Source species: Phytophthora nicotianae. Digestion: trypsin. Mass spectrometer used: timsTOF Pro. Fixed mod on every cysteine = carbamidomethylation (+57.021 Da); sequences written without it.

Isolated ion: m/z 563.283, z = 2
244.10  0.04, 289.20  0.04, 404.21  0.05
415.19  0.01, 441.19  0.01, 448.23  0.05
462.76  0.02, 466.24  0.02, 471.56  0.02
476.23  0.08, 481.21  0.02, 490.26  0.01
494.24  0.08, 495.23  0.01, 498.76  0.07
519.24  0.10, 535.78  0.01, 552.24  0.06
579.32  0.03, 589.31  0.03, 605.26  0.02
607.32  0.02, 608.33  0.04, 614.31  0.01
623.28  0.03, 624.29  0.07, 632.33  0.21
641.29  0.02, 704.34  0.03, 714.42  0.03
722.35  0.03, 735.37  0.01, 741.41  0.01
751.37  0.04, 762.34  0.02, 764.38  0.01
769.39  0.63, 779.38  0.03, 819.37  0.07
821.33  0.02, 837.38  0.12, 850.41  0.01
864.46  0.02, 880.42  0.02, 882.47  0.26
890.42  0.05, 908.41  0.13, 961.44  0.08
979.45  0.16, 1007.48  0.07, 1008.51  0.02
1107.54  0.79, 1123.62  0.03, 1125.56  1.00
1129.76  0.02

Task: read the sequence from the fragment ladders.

Precursor (2+) at m/z 563.283: neutral mass 1124.551 Da.

Start at 19.018 (water plus a proton) and follow the y series from the C-terminus:
y? 404.21: +385.19 = unidentified residues
y? 519.24: +115.03 = D
y? 632.33: +113.09 = L/I
y? 769.39: +137.06 = H
y? 882.47: +113.08 = L/I
MH+ minus the last y ion: 243.09 = a gap that fits D + Q, or E + N, or G + W (order open)

With a proton (1.007) as the starting point, the b ladder from the N-terminus reads:
b? 607.32: +606.31 = unidentified residues
b? 722.35: +115.03 = D
b? 837.38: +115.03 = D
b? 908.41: +71.03 = A
b? 979.45: +71.04 = A
Going from the last b ion to the whole peptide (MH+ minus water): 128.10 = K

Combined: <gap 243.09>LHLDDAAK. These steps give only the mass of each gap. L = Leu or Ile.

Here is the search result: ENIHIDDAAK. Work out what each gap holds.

243.09: EN, 243.086 by calculation
The whole peptide comes to 1124.546 Da, against 1124.551 measured.

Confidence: confident, 99%
Peak assignments: 404.21: y4, 519.24: y5 +D, 632.33: y6 +I, 769.39: y7 +H, 882.47: y8 +I, 498.76: y9²⁺ +N, 607.32: b5, 722.35: b6 +D, 837.38: b7 +D, 908.41: b8 +A, 979.45: b9 +A, 751.37: y7-H2O, 864.46: y8-H2O, 476.23: b4-H2O, 589.31: b5-H2O, 704.34: b6-H2O, 819.37: b7-H2O, 961.44: b9-H2O, 579.32: a5, 880.42: a8, 1125.56: precursor, 415.19: IDDA internal, 481.21: HIDD internal